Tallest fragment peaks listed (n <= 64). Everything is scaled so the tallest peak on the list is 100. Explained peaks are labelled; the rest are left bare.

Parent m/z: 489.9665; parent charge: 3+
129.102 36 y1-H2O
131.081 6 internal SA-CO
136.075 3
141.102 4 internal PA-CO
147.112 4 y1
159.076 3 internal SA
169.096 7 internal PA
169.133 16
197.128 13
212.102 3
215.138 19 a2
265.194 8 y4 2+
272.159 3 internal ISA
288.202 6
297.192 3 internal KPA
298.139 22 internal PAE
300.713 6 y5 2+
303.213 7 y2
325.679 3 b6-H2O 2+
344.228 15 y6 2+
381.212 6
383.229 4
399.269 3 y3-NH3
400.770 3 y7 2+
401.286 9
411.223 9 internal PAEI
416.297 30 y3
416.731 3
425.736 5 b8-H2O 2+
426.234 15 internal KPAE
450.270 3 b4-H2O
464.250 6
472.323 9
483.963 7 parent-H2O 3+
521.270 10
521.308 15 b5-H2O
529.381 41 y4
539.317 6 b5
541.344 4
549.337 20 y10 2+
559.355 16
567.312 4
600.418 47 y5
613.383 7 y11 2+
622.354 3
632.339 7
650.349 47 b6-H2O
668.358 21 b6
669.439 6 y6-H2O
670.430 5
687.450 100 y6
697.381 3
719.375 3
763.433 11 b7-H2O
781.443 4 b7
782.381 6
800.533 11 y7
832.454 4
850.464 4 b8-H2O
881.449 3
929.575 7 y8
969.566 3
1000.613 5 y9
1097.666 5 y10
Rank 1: EIKPAEISAILRK (99%)
Modifications: none | Molecular formula: C66H118N18O19 | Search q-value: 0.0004 | Taxon: Flavobacterium johnsoniae | Observed mass: 1466.878 Da | Specificity: one end was not made by the enzyme | Stretches of unproven order: E1-I2

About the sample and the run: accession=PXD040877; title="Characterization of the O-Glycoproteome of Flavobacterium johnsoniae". The biological material was derived from Flavobacterium johnsoniae UW101. Sample conditions: strain: UW101; extract: SDS-PAGE gel bands, trypsin digest. Proteins were proteolysed with trypsin. Measured on Orbitrap Fusion Lumos.